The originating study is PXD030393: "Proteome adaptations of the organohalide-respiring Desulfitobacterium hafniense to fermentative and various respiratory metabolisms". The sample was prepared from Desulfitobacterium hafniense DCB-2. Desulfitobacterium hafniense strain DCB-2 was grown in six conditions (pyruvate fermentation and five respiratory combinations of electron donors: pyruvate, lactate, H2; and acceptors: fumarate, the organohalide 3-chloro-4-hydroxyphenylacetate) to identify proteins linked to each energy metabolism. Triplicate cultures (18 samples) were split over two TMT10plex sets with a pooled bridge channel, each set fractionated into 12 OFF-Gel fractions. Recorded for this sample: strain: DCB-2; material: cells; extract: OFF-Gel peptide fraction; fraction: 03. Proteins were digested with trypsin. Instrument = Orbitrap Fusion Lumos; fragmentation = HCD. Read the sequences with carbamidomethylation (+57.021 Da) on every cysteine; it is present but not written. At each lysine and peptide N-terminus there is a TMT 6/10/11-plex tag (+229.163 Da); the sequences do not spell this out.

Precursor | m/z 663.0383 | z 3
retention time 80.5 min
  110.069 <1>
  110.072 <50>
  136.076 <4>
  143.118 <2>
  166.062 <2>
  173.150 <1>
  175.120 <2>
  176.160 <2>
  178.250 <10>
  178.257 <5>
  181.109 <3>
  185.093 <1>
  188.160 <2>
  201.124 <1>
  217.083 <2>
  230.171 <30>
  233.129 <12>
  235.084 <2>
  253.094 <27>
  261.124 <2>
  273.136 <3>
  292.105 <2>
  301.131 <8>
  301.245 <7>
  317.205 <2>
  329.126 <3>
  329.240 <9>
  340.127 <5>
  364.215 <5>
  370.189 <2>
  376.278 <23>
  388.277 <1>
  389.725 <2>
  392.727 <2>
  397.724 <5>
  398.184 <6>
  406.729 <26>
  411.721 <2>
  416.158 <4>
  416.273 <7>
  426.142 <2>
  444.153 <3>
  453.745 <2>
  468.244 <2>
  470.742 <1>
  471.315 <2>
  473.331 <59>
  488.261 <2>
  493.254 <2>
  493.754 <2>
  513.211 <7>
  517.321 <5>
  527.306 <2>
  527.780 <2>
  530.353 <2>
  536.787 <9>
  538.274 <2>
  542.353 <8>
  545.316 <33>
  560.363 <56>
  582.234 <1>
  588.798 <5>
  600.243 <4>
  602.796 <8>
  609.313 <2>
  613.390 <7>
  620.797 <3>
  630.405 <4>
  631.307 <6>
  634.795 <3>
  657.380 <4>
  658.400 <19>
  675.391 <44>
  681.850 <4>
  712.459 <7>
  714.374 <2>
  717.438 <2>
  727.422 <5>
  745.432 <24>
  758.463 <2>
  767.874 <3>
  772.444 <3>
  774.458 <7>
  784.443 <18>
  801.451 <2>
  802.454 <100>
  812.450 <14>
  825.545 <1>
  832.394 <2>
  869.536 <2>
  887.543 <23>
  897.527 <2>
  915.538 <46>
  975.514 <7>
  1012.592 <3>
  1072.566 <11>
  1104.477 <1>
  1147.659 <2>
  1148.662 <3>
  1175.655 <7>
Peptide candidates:
* VSELSGIPYHDSPK (99%)
Calculated monoisotopic mass: 1986.0828 Da; Precursor mass error: +5.2 ppm; Bonds covered: 13 of 13; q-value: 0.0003; Protein: Alanine--tRNA ligase (alaS, B8FQC2); Residues: 252-265; Taxon: Desulfitobacterium hafniense; Observed mass: 1986.093 Da; Stretches of unproven order: none
Peak annotations:
ion	m/z
y1	376.278
y2	473.331
y3	560.363
y4	675.391
y5	812.450
y5++	406.729
y6	975.514
y6++	488.261
y7	1072.566
y7++	536.787
b1	329.240
b2	416.273
b3	545.316
b4	658.400
b5	745.432
b6	802.454
b7	915.538
b8	1012.592
b9	1175.655
b11++	714.374
y3-H2O	542.353
y4-H2O	657.380
y5-H2O++	397.724
y7-H2O++	527.780
b3-H2O	527.306
b5-H2O	727.422
b6-H2O	784.443
b7-H2O	897.527
a1	301.245
a2	388.277
a3	517.321
a4	630.405
a5	717.438
a6	774.458
a7	887.543
a9	1147.659
int SP	185.093
int LS	201.124
int SE	217.083
int PY-CO	233.129
int HD	253.094
int PY	261.124
int YH-CO	273.136
int YH	301.131
int HDS	340.127
int PYH	398.184
int YHD	416.158
int PYHD	513.211
int PYHDS	600.243
imm. H	110.072
imm. Y	136.076
tag ion	230.171